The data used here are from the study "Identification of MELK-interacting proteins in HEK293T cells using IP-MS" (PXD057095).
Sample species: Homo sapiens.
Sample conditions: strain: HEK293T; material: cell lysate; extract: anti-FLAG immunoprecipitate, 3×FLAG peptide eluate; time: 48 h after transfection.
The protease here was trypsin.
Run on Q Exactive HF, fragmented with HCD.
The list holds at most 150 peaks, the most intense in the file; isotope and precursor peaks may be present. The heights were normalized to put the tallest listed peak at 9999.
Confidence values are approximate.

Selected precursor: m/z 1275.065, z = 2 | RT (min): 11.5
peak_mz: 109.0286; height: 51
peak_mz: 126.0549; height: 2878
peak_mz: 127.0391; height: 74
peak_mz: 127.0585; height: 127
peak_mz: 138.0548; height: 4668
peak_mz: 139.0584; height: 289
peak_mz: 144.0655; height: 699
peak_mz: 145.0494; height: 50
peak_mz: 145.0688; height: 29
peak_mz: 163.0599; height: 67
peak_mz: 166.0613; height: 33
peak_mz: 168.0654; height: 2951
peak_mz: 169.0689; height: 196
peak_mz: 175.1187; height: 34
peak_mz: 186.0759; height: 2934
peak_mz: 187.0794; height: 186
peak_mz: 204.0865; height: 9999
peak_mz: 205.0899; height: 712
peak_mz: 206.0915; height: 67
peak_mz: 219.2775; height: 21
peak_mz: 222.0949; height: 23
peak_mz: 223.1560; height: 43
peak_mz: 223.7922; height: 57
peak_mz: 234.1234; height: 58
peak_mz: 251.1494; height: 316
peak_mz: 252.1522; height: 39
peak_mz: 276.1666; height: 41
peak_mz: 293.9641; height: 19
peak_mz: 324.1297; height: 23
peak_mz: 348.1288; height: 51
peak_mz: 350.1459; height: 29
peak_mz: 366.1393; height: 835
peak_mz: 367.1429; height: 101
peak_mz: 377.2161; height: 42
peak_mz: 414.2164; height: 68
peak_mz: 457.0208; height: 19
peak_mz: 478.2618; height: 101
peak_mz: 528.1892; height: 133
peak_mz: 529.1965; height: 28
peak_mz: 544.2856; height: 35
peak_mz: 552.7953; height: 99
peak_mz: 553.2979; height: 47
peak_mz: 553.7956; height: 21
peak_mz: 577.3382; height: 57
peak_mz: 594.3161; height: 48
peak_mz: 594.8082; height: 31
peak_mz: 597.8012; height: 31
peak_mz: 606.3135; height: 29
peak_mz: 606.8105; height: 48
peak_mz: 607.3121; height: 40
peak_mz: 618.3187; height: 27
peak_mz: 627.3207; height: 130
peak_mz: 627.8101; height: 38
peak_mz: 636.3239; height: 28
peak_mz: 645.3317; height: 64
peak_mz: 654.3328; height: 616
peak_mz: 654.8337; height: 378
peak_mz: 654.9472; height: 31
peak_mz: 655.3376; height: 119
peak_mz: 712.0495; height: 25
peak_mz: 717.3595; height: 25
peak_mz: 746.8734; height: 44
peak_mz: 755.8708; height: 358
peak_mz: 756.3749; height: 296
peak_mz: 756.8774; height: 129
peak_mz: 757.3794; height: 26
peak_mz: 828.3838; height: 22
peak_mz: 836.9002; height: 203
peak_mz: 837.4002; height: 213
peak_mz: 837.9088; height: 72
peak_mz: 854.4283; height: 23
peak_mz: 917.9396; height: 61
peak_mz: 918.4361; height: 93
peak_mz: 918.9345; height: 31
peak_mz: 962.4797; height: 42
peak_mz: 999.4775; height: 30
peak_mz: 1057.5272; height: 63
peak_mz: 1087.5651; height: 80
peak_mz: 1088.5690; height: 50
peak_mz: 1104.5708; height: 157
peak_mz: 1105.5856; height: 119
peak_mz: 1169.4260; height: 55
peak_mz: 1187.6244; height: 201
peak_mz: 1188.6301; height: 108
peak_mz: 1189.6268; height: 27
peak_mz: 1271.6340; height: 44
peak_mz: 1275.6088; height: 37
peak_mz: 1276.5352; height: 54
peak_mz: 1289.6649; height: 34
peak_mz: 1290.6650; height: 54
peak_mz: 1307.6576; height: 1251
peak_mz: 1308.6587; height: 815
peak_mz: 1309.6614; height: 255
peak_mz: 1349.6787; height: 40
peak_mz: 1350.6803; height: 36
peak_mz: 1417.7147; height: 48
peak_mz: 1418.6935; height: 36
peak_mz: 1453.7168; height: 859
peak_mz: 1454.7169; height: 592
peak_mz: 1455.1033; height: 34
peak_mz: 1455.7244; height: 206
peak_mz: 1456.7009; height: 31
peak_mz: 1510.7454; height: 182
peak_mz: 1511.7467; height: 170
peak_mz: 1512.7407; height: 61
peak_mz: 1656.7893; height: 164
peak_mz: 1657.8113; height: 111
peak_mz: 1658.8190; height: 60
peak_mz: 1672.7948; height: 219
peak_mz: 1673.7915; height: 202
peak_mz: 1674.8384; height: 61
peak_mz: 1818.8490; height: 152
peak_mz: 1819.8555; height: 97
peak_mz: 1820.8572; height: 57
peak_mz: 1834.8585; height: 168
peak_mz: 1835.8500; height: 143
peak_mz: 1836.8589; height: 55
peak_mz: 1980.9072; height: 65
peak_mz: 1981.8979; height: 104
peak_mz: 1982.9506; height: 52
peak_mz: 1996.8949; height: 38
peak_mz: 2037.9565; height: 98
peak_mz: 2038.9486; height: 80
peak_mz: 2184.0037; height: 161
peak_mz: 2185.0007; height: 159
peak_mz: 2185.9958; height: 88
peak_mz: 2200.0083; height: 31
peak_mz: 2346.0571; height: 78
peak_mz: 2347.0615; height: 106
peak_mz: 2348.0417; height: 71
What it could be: {"LHYN[Glycan:HexNAc4Hex3Fuc1]VTTTR": "probable, 90%"}
Molecular formula: C104H169N19O54
Bonds covered: 2 of 8
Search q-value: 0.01
Stretches of unproven order: L1-H2, Y3-V5, T6-R9
Fragment matches: 138.0548: HexNAc fragment oxonium, 139.0584: HexNAc fragment oxonium 13C, 144.0655: HexNAc fragment oxonium, 145.0688: HexNAc fragment oxonium 13C, 168.0654: HexNAc-2H2O oxonium, 169.0689: HexNAc-2H2O oxonium 13C, 186.0759: HexNAc-H2O oxonium, 187.0794: HexNAc-H2O oxonium 13C, 204.0865: HexNAc oxonium, 205.0899: HexNAc oxonium 13C, 206.0915: HexNAc oxonium 13C2, 251.1494: b2, 252.1522: b2 13C, 366.1393: HexHexNAc oxonium, 367.1429: HexHexNAc oxonium 13C, 478.2618: y4, 528.1892: Hex2HexNAc oxonium, 529.1965: Hex2HexNAc oxonium 13C, 627.3207: b5, 654.3328: Y1 2+, 654.8337: Y1 2+ 13C, 655.3376: Y1 2+ 13C2, 755.8708: Y2 2+, 756.3749: Y2 2+ 13C, 756.8774: Y2 2+ 13C2, 757.3794: Y2 2+ 13C3, 836.9002: Y3 2+, 837.4002: Y3 2+ 13C, 837.9088: Y3 2+ 13C2, 1104.5708: Y0, 1307.6576: Y1, 1308.6587: Y1 13C, 1309.6614: Y1 13C2, 1453.7168: Y1+Fuc, 1454.7169: Y1+Fuc 13C, 1455.7244: Y1+Fuc 13C2, 1510.7454: Y2, 1511.7467: Y2 13C, 1512.7407: Y2 13C2, 1656.7893: Y2+Fuc, 1672.7948: Y3, 1673.7915: Y3 13C, 1834.8585: Y4, 1835.8500: Y4 13C, 1836.8589: Y4 13C2